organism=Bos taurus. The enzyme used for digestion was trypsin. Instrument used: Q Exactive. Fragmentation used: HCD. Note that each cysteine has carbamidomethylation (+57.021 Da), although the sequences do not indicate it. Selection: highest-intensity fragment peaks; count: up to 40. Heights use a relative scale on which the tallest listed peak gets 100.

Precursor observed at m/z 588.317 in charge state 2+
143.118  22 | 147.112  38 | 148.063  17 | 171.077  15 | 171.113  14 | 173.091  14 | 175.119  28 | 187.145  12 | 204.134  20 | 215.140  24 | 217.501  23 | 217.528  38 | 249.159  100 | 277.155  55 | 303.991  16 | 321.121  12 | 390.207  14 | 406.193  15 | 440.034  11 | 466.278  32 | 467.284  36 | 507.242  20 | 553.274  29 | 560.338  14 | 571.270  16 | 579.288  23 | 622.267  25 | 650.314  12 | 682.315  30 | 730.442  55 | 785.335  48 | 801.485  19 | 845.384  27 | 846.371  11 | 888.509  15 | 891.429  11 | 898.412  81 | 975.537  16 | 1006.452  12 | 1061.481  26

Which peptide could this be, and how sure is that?
1. EASSAGLGSIGVK, high

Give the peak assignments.
y1 147.11, y6 560.34, y8 730.44, y9 801.49, y10 888.51, y11 975.54, a2 173.09

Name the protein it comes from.
SR-related CTD associated factor 1 (SCAF1, F1MEK3), residues 837 to 849.